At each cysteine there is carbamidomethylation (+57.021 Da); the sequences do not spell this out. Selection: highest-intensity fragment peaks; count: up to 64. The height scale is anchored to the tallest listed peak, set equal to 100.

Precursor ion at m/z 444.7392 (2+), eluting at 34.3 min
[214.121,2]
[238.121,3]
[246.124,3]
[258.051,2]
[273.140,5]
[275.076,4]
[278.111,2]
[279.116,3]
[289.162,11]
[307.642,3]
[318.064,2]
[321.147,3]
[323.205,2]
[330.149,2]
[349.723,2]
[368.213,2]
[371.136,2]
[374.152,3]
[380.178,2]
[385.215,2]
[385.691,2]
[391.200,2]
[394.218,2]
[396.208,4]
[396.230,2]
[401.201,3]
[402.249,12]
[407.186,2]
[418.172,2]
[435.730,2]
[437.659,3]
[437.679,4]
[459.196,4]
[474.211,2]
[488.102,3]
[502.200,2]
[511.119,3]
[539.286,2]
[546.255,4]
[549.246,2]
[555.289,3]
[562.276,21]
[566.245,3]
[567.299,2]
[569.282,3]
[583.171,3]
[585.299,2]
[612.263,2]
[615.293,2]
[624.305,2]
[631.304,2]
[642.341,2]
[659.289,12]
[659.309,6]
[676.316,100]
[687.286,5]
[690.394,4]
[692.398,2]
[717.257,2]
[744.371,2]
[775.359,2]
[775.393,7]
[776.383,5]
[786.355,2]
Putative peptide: LVNCLGGR (very strong)
Mods: only the fixed ones; Formula: C36H65N13O11S; Theoretical neutral mass: 887.4647 Da; Mass error: -1.0 ppm; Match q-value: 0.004; Source protein: L-lysine 6-oxidase (CCNA_00591, A0A0H3C436); Taxon: Caulobacter vibrioides; Precursor neutral mass: 887.464 Da; Peptide ends: one end was not made by the enzyme
Labelled peaks:
676.316 → y6
562.276 → y5
402.249 → y4
659.289 → y6-NH3
289.162 → y3
775.393 → y7
374.152 → VNC internal
385.215 → y4-NH3
330.149 → y6-NH3^2
435.730 → precursor-H2O^2

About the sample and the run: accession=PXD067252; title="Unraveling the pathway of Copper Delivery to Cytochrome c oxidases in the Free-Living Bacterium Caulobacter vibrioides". In terms of species, the sample is from Caulobacter vibrioides NA1000. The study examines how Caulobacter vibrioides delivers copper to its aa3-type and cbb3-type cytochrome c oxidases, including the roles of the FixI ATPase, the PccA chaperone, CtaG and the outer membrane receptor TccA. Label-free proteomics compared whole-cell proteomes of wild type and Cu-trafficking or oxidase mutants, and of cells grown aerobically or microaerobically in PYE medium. Conditions of this sample: strain: NA1000; material: whole cells. Proteins were digested with trypsin. Spectra from timsTOF Pro.